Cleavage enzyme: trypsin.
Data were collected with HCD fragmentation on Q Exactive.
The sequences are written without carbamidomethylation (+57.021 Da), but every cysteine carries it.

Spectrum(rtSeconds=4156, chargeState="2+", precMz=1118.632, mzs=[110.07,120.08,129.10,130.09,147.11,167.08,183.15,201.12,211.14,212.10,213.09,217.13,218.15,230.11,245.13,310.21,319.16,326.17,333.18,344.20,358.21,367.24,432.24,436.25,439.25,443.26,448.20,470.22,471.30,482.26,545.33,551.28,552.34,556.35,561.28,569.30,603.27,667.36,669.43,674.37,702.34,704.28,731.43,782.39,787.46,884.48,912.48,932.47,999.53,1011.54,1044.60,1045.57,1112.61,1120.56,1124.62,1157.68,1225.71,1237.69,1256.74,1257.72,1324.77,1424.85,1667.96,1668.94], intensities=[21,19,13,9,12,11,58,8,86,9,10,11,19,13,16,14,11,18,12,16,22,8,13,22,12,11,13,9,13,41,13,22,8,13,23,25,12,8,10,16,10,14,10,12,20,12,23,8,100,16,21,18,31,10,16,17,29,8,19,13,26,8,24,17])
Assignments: 147.11 = y1+ +K; 218.15 = y2+ +A; 333.18 = y3+ +D; 448.20 = y4+ +D; 561.28 = y5+ +L; 674.37 = y6+ +L; 787.46 = y7+ +I; 999.53 = y9+ +PD; 1112.61 = y10+ +L; 1225.71 = y11+ +L; 1324.77 = y12+ +V; 1667.96 = y15+ +PFV; 211.14 = b2+ +PL; 310.21 = b3+ +V; 367.24 = b4+ +G; 482.26 = b5+ +D; 569.30 = b6+ +S; 912.48 = b9+ +PFV; 1011.54 = b10+ +V; 1124.62 = b11+ +L; 129.10 = y1-H2O+; 130.09 = y1-NH3+; 201.12 = y2-NH3+; 884.48 = y8-H2O+; 551.28 = b6-H2O+; 183.15 = a2+; 213.09 = internal-PD; 217.13 = internal-PF-CO; 245.13 = internal-PF; 326.17 = internal-LPD; 344.20 = internal-PFV; 439.25 = internal-LLPD; 443.26 = internal-PFVV; 556.35 = internal-PFVVL; 667.36 = internal-PDILLD; 669.43 = internal-PFVVLL; 120.08 = immonium F
Interpretation: PLVGDSPFVVLLPDILLDDAK (0.99)
Mods: none | Elemental formula: C105H170N22O31 | Intensity explained: 69% | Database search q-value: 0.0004 | Observed mass: 2235.249 Da